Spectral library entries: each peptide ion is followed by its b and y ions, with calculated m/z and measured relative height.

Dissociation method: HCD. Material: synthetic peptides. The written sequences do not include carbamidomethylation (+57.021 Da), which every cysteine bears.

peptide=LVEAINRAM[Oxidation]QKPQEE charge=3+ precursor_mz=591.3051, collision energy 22
{829.912, 7} y14++
{780.378, 100} y13++
{715.856, 19} y12++
{680.338, 10} y11++
{623.796, 8} y10++
{502.214, 2} y4+
{413.239, 4} b4+
{342.202, 6} b3+
{213.160, 46} b2+
{148.060, 1} y1+

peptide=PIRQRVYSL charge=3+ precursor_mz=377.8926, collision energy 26
{517.809, 23} y8++
{500.788, 100} b8++
{461.267, 8} y7++
{457.272, 42} b7++
{375.740, 10} b6++
{326.206, 10} b5++
{319.187, 1} y5++
{219.134, 7} y2+
{132.102, 16} y1+

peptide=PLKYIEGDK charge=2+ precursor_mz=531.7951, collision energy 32
{965.530, 37} y8+
{916.477, 6} b8+
{852.446, 100} y7+
{801.451, 1} b7+
{744.429, 5} b6+
{724.351, 86} y6+
{615.386, 5} b5+
{561.288, 31} y5+
{502.302, 15} b4+
{483.269, 16} y8++
{458.742, 5} b8++
{448.204, 29} y4+
{426.727, 23} y7++
{339.239, 11} b3+
{319.161, 31} y3+
{262.140, 6} y2+
{211.144, 42} b2+
{147.113, 23} y1+

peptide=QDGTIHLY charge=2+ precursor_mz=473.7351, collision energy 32
{818.404, 20} y7+
{765.389, 8} b7+
{703.377, 51} y6+
{646.356, 15} y5+
{545.308, 60} y4+
{432.224, 100} y3+
{383.198, 19} b7++
{352.192, 18} y6++
{326.656, 15} b6++
{295.165, 50} y2+
{244.093, 19} b2+
{182.081, 96} y1+

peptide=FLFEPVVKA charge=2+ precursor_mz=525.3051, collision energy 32
{902.535, 13} y8+
{789.451, 93} y7+
{733.392, 2} b6+
{642.382, 16} y6+
{537.271, 4} b4+
{513.340, 100} y5+
{451.771, 2} y8++
{416.287, 3} y4+
{408.228, 11} b3+
{395.229, 2} y7++
{317.218, 33} y3+
{261.160, 99} b2+
{257.173, 9} y5++
{218.150, 44} y2+

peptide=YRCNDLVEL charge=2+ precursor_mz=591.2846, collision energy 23
{1050.467, 23} b8+
{921.425, 100} b7+
{822.356, 39} b6+
{709.272, 10} b5+
{594.245, 1} b4+
{525.737, 20} b8++
{461.216, 15} b7++
{411.682, 11} b6++
{360.213, 4} y3+
{355.140, 2} b5++
{320.172, 1} b2+
{261.145, 21} y2+
{132.102, 9} y1+

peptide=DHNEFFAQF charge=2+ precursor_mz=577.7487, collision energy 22
{989.411, 85} b8+
{861.353, 87} b7+
{790.315, 100} b6+
{643.247, 50} b5+
{512.250, 4} y4+
{496.179, 11} b4+
{495.209, 20} b8++
{431.180, 64} b7++
{395.661, 26} b6++
{365.182, 14} y3+
{294.145, 36} y2+
{166.086, 88} y1+

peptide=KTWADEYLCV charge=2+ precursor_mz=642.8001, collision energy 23
{1167.514, 18} b9+
{1055.450, 2} y8+
{1007.483, 100} b8+
{894.399, 30} b7+
{731.336, 11} b6+
{602.293, 4} b5+
{584.261, 8} b9++
{554.264, 3} y4+
{504.245, 7} b8++
{487.266, 4} b4+
{447.703, 2} b7++
{391.201, 8} y3+
{278.117, 77} y2+
{230.150, 3} b2+
{118.086, 11} y1+

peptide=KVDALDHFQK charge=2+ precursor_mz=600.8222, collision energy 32
{1072.542, 52} y9+
{1054.532, 15} b9+
{973.474, 100} y8+
{926.473, 27} b8+
{858.447, 33} y7+
{787.410, 19} y6+
{779.405, 23} b7+
{674.326, 25} y5+
{642.346, 25} b6+
{559.299, 58} y4+
{536.775, 12} y9++
{527.769, 23} b9++
{527.319, 8} b5+
{487.241, 8} y8++
{463.740, 10} b8++
{429.727, 2} y7++
{422.240, 29} y3+
{414.235, 4} b4+
{390.206, 17} b7++
{343.198, 21} b3+
{275.171, 21} y2+
{228.171, 19} b2+
{147.113, 23} y1+

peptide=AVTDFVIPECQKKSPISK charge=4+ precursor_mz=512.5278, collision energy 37
{1301.688, 5} y11+
{1204.635, 2} y10+
{1075.593, 5} y9+
{915.562, 2} y8+
{787.504, 6} y7+
{757.424, 2} y13++
{707.890, 13} y12++
{659.409, 9} y6+
{651.348, 100} y11++
{634.333, 3} b17+++
{633.324, 10} b6+
{605.322, 2} b16+++
{602.821, 11} y10++
{538.300, 14} y9++
{534.256, 19} b5+
{531.314, 12} y5+
{506.266, 8} b13+++
{444.282, 13} y4+
{434.568, 10} y11+++
{387.187, 8} b4+
{347.229, 2} y3+
{272.160, 3} b3+
{234.145, 27} y2+
{171.113, 17} b2+
{147.113, 6} y1+

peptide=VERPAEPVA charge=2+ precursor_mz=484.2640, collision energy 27
{878.473, 5} b8+
{779.405, 6} b7+
{739.410, 2} y7+
{682.352, 100} b6+
{553.309, 5} b5+
{439.740, 8} b8++
{390.206, 96} b7++
{385.219, 5} b3+
{341.680, 15} b6++
{286.176, 18} y3+
{229.118, 5} b2+
{189.123, 2} y2+

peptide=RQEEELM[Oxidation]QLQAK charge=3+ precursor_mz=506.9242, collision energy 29
{1060.473, 6} b8+
{976.513, 1} y8+
{932.414, 9} b7+
{847.471, 7} y7+
{785.379, 45} b6+
{734.387, 38} y6+
{672.295, 100} b5+
{587.351, 39} y5+
{543.252, 27} b4+
{530.740, 3} b8++
{466.711, 7} b7++
{459.293, 19} y4+
{424.239, 9} y7++
{414.210, 14} b3+
{393.193, 3} b6++
{367.697, 9} y6++
{346.208, 12} y3+
{336.651, 5} b5++
{285.167, 9} b2+
{218.150, 16} y2+
{147.113, 9} y1+